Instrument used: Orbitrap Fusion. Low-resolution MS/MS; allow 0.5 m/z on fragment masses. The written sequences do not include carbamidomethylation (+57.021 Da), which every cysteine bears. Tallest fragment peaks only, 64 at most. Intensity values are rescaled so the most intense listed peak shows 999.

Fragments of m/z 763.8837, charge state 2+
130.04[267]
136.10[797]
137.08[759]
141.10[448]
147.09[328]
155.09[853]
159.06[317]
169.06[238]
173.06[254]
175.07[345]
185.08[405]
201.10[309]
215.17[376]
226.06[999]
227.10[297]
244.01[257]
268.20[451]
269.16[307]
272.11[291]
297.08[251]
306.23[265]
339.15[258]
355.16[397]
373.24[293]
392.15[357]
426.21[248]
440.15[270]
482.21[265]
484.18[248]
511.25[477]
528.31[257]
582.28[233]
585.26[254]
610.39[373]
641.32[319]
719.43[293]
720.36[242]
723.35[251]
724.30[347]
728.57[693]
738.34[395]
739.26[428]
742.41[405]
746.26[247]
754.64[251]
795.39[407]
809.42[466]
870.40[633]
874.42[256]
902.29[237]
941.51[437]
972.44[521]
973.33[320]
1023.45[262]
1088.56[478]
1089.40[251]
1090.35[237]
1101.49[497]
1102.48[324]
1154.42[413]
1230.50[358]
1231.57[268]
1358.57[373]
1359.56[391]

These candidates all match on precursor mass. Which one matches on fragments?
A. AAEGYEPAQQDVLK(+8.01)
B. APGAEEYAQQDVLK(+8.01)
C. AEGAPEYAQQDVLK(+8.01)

B, that is, APGAEEYAQQDVLK(+8.01).

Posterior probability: 99%
Peak annotations: 155.09 y1, 268.20 y2, 482.21 y4, 610.39 y5, 738.34 y6, 809.42 y7, 972.44 y8, 1101.49 y9, 1230.50 y10, 1358.57 y12, 728.57 y13^2, 169.06 b2, 226.06 b3, 297.08 b4, 426.21 b5, 719.43 y13-H2O^2, 141.10 a2, 754.64 precursor-H2O^2, 136.10 imm. Y, 973.33 y8 13C, 1102.48 y9 13C, 1231.57 y10 13C, 1359.56 y12 13C